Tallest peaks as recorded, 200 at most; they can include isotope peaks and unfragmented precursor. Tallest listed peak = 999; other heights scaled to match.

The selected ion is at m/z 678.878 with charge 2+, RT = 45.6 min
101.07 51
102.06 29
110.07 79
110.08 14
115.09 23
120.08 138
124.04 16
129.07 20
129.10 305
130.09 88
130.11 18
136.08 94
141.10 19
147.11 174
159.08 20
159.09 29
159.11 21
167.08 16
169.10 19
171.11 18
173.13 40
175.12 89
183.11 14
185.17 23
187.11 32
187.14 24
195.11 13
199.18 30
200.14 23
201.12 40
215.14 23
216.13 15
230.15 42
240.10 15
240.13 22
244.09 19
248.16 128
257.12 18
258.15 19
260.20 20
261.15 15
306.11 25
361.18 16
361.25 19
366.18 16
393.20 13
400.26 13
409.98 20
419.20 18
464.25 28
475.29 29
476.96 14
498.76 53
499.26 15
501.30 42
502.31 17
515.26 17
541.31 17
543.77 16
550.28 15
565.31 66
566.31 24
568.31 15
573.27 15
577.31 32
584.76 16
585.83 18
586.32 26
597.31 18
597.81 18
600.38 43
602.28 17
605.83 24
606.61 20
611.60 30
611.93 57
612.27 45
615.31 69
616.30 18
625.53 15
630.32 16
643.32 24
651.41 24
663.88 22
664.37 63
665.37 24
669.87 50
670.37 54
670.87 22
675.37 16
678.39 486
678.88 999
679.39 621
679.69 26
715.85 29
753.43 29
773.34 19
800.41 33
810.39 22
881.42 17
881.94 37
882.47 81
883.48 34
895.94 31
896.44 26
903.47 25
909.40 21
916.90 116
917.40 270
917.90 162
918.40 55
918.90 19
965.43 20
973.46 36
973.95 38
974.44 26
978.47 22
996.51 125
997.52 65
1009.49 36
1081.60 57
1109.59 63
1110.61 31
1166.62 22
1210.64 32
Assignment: VSPREIAENITK
Match confidence: high
Chemical formula: C58H101N17O20
Bond coverage: 7 of 11
Protein: Arginine--tRNA ligase, cytoplasmic (Rars1, Q9D0I9)
Location: 132-143
Neutral mass: 1355.741 Da
Residues the ladder does not order: V1-S2, P3-I6
Fragment matches: 102.06 = E immonium, 129.10 = y1-H2O, 130.09 = y1-NH3, 130.11 = y1-H2O iso1, 147.11 = y1, 159.11 = a2, 169.10 = b2-H2O, 187.11 = b2, 230.15 = y2-H2O, 248.16 = y2, 361.25 = y3, 475.29 = y4, 498.76 = b9++, 499.26 = b9++ iso1, 577.31 = y10-NH3++, 585.83 = y10++, 586.32 = y5-H2O, 597.31 = b11-NH3++, 597.81 = b11-NH3++ iso1, 605.83 = b11++, 669.87 = prec-H2O++, 670.37 = prec-NH3++, 670.87 = prec-NH3++ iso1, 675.37 = y6, 678.88 = prec++, 679.39 = prec++ iso1, 753.43 = b7, 882.47 = b8, 883.48 = b8 iso1, 996.51 = b9, 997.52 = b9 iso1, 1081.60 = a10, 1109.59 = b10, 1210.64 = b11

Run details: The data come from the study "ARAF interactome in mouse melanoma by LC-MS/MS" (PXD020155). Taxonomy: Mus musculus. Sample conditions: strain: NRAS-mutated mouse melanoma cells; material: cultured melanoma cells; medium: HAM F-12 with 10% fetal bovine serum; extract: anti-ARAF immunoprecipitation, on-bead tryptic digest. Peptides were generated by digestion with trypsin. MS instrument: Q Exactive HF-X | fragmentation: HCD.